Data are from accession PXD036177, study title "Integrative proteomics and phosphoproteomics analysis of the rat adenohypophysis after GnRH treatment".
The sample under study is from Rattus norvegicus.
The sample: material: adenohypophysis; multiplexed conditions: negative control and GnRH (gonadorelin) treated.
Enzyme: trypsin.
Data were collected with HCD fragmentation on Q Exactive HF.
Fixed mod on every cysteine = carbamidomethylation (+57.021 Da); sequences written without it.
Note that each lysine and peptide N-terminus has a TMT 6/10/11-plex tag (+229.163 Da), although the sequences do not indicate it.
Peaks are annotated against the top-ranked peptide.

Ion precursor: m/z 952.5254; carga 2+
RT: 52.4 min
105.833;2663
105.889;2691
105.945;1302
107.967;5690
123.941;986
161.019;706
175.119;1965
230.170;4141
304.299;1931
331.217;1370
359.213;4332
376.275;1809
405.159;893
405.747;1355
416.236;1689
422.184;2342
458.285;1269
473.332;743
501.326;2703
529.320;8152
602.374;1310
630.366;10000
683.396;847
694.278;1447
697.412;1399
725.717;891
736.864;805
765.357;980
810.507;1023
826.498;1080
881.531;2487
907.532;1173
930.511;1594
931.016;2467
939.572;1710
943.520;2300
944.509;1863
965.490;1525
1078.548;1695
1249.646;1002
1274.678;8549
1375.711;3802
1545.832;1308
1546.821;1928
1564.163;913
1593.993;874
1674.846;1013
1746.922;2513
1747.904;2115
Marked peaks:
  175.119 y1 +R
  422.184 y3 +CS
  765.357 y6 +LTE
  1078.548 y9 +LSL
  1274.678 y11 +PV
  1375.711 y12 +T
  1545.832 y14 +GL
  359.213 b1 +E
  416.236 b2 +G
  529.320 b3 +L
  630.366 b4 +T
  826.498 b6 +PV
  939.572 b7 +L
  405.159 y3-NH3
  331.217 a1
  501.326 a3
  602.374 a4
  943.520 precursor-H2O++
  230.170 whole tag
Hits: {"EGLTPVLSLLTECSR": "very high, 99%"}
Modified residues: only the fixed ones
Chemical formula: C79[13C]4H143N20[15N]O27S
Theoretical neutral mass: 1903.0288 Da
Error: +3.9 ppm
Cleavages seen: 9 of 14
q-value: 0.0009
Source protein: Chaperone Ric-8B (Ric8b, Q80ZG0)
Position in protein: 361-375
Order not fixed by the main ion series: P5-V6, S8-L9, L10-E12, C13-S14